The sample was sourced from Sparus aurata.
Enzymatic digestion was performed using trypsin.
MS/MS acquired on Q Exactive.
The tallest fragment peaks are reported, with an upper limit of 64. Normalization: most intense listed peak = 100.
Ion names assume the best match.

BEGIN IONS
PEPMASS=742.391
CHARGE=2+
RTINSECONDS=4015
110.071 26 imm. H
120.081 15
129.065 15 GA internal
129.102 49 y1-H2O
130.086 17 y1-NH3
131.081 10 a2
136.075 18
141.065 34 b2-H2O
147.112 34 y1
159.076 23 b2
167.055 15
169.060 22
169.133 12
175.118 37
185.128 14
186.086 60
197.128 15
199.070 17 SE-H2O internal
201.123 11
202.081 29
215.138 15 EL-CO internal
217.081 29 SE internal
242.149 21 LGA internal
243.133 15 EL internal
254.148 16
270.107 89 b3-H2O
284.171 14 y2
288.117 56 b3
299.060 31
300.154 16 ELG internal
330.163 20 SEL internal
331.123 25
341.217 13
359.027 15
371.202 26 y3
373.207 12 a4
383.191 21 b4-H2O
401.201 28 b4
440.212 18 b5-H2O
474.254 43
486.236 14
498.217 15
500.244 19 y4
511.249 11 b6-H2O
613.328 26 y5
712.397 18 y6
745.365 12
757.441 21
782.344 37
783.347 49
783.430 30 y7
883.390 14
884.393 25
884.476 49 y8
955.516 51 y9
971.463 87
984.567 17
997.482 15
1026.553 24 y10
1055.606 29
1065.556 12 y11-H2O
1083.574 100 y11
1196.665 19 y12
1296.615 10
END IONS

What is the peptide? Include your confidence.
ASELGAATAVIESHK - very high
Likely co-fragmented peptide: NSEVAVQSPILAEK (2+), giving b2 202.081, b3 331.123, y7 757.441, y9 984.567, y10 1055.606